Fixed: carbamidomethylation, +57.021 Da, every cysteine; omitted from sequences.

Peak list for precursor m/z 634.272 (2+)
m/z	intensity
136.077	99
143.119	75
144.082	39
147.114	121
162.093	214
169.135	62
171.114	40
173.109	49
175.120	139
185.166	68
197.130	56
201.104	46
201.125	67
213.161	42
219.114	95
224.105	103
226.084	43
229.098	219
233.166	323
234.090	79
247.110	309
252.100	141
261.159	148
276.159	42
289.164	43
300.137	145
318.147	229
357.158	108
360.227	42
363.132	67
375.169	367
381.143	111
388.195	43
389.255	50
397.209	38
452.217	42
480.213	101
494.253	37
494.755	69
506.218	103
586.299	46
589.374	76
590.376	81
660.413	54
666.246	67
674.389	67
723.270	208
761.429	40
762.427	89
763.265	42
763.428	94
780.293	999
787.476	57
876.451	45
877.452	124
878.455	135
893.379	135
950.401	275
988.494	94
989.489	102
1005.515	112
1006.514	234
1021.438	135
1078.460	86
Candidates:
1) (ac)-FGAGLGGCGCGGR (prob. 85%)
Elemental formula: C50H78N18O17S2; Monoisotopic mass: 1266.5234 Da; Share of listed intensity explained: 53%; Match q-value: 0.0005; Observed mass: 1266.529 Da; Stretches of unproven order: G9-C10
Assigned peaks: y1 175.120, y3 289.164, y5 506.218, y6 666.246, y7 723.270, y8 780.293, y9 893.379, y10 950.401, y11 1021.438, y12 1078.460, b2 247.110, b3 318.147, b4 375.169, y8-NH3 763.265, b2-H2O 229.098, b3-H2O 300.137, b4-H2O 357.158, a1 162.093, a2 219.114, internal GL-CO 143.119, internal GL 171.114

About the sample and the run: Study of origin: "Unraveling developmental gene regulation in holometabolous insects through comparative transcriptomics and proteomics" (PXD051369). Source species: Bombyx mori. Conditions of this sample: material: whole animal; time: egg, freshly laid (white); stage: egg. enzyme=trypsin. Note that the data were acquired on Orbitrap Exploris 480 with HCD fragmentation.